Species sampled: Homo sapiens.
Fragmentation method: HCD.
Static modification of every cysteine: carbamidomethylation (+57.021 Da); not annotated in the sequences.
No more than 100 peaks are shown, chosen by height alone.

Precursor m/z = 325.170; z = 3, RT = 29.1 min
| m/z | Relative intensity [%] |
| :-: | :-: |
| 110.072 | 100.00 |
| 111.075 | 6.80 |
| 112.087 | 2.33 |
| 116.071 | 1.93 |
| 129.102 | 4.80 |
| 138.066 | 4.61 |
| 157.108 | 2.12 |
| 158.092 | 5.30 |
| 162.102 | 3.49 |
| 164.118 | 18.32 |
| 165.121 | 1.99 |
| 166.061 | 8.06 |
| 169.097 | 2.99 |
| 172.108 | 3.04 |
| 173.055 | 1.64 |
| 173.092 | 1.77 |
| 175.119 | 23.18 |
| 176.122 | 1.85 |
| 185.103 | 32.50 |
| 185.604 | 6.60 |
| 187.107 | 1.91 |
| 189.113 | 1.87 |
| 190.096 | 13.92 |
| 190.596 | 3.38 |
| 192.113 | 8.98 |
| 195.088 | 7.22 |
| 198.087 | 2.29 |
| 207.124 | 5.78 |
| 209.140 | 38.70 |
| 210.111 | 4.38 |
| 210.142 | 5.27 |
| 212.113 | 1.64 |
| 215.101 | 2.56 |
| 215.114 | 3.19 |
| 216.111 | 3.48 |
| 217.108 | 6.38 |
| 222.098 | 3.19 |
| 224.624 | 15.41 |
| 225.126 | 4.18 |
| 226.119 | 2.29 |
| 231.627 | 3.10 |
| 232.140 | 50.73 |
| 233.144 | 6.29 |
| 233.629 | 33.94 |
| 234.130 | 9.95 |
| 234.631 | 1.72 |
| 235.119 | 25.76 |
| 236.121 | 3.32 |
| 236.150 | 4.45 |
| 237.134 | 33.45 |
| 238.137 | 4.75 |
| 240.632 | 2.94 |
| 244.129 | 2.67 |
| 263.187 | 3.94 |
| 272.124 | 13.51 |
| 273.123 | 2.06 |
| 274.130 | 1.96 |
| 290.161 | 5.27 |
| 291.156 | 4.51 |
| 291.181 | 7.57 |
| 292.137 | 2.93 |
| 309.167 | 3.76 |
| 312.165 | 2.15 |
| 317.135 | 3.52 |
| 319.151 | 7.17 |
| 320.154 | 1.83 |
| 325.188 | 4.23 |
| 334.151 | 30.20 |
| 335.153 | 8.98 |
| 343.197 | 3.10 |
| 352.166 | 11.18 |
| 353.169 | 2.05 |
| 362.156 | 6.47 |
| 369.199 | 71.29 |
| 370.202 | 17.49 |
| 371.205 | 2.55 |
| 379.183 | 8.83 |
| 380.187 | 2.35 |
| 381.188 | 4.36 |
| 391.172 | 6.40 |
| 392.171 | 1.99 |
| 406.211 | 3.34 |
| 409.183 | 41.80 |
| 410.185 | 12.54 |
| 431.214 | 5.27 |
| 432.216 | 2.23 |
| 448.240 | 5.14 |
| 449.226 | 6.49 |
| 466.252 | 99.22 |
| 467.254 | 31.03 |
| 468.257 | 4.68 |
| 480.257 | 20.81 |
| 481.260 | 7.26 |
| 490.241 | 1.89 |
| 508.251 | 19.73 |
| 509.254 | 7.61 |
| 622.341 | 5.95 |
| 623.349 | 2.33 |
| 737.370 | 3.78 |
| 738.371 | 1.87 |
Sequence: HVDGVPHGR (prob. 99%)
Mods: none; Formula: C41H64N16O12; Monoisotopic mass: 972.4890 Da; Cleavages seen: 7 of 8; Residues whose order the peaks leave open: H1-V2
Annotation: 110.07 [Imm-H], 111.08 [Imm-H iso1], 112.09 [Imm-R-NH3], 157.11 [y1-H2O], 158.09 [y1-NH3], 173.06 [int(DG)], 175.12 [y1], 176.12 [y1 iso1], 185.10 [y3^2+], 185.60 [y3^2+ iso1], 187.11 [int(VD-CO)], 195.09 [int(HG)], 207.12 [int(PH-CO)], 209.14 [a2], 210.14 [a2 iso1], 215.10 [int(VD)], 215.11 [y2-NH3], 232.14 [y2], 233.14 [y2 iso1], 233.63 [y4^2+], 234.13 [y4^2+ iso1], 234.63 [y4^2+ iso2], 235.12 [int(PH)], 236.12 [int(PH) iso1], 237.13 [b2], 238.14 [b2 iso1], 272.12 [int(VDG)], 334.15 [b3-H2O], 335.15 [b3-H2O iso1], 369.20 [y3], 370.20 [y3 iso1], 371.21 [y3 iso2], 381.19 [a4], 391.17 [b4-H2O], 409.18 [b4], 410.19 [b4 iso1], 448.24 [y4-H2O], 449.23 [y4-NH3], 466.25 [y4], 467.25 [y4 iso1], 468.26 [y4 iso2], 480.26 [a5], 481.26 [a5 iso1], 490.24 [b5-H2O], 508.25 [b5], 509.25 [b5 iso1], 622.34 [y6], 623.35 [y6 iso1], 737.37 [y7], 738.37 [y7 iso1]